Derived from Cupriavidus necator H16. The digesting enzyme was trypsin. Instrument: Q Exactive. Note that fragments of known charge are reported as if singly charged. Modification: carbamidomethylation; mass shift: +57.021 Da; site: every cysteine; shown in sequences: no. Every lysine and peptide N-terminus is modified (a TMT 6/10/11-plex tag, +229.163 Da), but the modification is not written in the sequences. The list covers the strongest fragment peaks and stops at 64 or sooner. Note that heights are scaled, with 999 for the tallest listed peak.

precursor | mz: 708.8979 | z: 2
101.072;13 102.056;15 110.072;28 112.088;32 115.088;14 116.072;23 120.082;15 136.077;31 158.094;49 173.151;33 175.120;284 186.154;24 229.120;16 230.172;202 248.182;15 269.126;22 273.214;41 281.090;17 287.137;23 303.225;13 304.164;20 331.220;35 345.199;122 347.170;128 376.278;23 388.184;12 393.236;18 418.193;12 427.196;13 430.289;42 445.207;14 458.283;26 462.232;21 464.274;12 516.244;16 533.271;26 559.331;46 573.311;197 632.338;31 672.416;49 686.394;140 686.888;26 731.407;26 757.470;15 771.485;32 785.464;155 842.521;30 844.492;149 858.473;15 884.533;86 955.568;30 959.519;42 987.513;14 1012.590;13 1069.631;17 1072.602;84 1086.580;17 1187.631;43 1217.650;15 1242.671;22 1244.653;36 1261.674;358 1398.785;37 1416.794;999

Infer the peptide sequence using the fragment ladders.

The uncharged mass of the precursor at m/z 708.8979 (2+) is 1415.781 Da.

y series (read from the C-terminus; start 19.018, water plus a proton):
y1 175.120: +156.102 = R
y3 347.170: +172.050 = a gap, perhaps D + G
y? 858.473: +511.303 = a stretch that the mass alone does not identify
y? 987.513: +129.040 = E
y? 1086.580: +99.067 = V
From the end of the y ladder to the whole peptide (MH+): 330.21 = T with the terminal +229.16

b ions: N-terminus first, starting mass one proton (1.007):
b1 331.220: +330.213 = T with the terminal +229.16
b2 430.289: +99.069 = V
b3 559.331: +129.042 = E
b4 672.416: +113.085 = L/I
b5 771.485: +99.069 = V
b6 842.521: +71.036 = A
b? 1242.671: +400.150 = a stretch that the mass alone does not identify
From the end of the b ladder to the whole peptide (MH+, less water): 156.11 = R

Given the precursor mass, the b ion at 842.521 and the y ion at 347.170 break bonds that are 228.10 apart: a gap, perhaps D + L/I, or E + V, or M + P, or N + N

Together the steps give TVELVA[gap 228.10][gap 172.050]R, with each open stretch written as its mass. Mass does not tell L from I, so L stands for either.

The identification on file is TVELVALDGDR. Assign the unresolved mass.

The gap of 228.10 is LD, calculated 228.111.
The gap of 172.050 is GD, calculated 172.048.
The whole peptide comes to 1415.782 Da, against 1415.781 measured.

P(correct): 99%
Peak assignments: 102.056 (imm E) | 112.088 (imm R-NH3) | 158.094 (y1-NH3) | 175.120 (y1) | 230.172 (cleaved tag) | 303.225 (a1) | 331.220 (b1) | 347.170 (y3) | 430.289 (b2) | 559.331 (b3) | 672.416 (b4) | 771.485 (b5) | 842.521 (b6) | 858.473 (y8) | 987.513 (y9) | 1086.580 (y10) | 1242.671 (b10) | 1416.794 (prec)